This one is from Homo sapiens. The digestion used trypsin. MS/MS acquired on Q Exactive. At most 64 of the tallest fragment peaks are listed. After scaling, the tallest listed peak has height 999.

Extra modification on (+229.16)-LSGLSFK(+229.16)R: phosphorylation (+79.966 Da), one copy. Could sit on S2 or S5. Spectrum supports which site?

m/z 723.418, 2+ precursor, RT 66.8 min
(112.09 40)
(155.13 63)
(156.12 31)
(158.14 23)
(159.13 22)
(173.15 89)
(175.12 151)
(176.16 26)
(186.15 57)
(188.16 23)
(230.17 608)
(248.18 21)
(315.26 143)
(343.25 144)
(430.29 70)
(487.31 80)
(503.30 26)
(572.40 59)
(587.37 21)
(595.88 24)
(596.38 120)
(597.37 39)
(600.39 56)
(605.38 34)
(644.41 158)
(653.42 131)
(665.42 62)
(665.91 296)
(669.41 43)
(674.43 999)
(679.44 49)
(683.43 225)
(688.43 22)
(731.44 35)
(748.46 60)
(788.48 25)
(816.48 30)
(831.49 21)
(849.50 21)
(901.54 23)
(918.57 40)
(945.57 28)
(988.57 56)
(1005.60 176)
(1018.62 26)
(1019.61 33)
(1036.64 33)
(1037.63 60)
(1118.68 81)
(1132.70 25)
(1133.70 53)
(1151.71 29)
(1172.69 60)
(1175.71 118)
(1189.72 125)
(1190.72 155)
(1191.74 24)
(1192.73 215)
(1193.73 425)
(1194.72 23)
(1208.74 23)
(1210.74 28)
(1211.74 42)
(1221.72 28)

It is S5, and not S2, that fits b2 at 430.29, b3 at 487.31 and b4 at 600.39. Modified at S5: (+229.16)-LSGLS(+79.97)FK(+229.16)R.

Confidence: 99%
What each peak is: 112.09 [Imm-R-NH3] | 175.12 [y1] | 230.17 [cleaved tag] | 315.26 [a1] | 343.25 [b1] | 430.29 [b2] | 487.31 [b3] | 503.30 [y7-H3PO4++] | 572.40 [a4] | 587.37 [b7-H3PO4++] | 600.39 [b4] | 669.41 [b5-H3PO4] | 674.43 [parent-H3PO4++] | 679.44 [y3] | 748.46 [y4-H3PO4] | 816.48 [b6-H3PO4] | 918.57 [y6-H3PO4] | 1005.60 [y7-H3PO4]